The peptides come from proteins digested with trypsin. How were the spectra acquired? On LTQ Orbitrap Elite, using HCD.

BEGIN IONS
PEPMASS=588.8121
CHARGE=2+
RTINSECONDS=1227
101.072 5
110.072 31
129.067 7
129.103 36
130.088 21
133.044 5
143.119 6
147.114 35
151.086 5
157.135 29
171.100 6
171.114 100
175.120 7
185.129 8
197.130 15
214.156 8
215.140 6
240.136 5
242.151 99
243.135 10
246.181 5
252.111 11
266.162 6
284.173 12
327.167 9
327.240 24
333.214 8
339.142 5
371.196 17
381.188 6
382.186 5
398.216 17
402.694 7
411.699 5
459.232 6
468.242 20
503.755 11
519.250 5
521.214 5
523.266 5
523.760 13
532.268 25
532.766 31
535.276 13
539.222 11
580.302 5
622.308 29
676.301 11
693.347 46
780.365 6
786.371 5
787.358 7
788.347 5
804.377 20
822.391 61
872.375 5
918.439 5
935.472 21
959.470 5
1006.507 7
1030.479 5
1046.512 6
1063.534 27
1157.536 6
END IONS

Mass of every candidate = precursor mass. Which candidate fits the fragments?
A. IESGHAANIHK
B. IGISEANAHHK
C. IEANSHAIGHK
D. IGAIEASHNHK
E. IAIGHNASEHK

(D)

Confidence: 0.99
Matched peaks: 101.072 = int(GA-CO), 110.072 = immonium H, 129.067 = int(GA), 129.103 = y1-H2O, 130.088 = y1-NH3, 143.119 = a2, 147.114 = y1, 157.135 = int(AI-CO), 171.114 = b2, 185.129 = int(AI), 214.156 = a3, 215.140 = int(IE-CO), 242.151 = b3, 243.135 = int(IE), 252.111 = int(HN), 266.162 = y2-H2O, 284.173 = y2, 339.142 = int(SHN), 371.196 = int(GAIE), 381.188 = y3-NH3, 398.216 = y3, 402.694 = y7-H2O++, 411.699 = y7++, 459.232 = y8-H2O++, 468.242 = y8++, 503.755 = y9++, 523.266 = y10-H2O++, 523.760 = y10-NH3++, 532.268 = y10++, 532.766 = y10++ M+1, 535.276 = y4, 580.302 = precursor-NH3++, 622.308 = y5, 693.347 = y6, 804.377 = y7-H2O, 822.391 = y7, 918.439 = y8-NH3, 935.472 = y8, 1006.507 = y9, 1046.512 = y10-NH3, 1063.534 = y10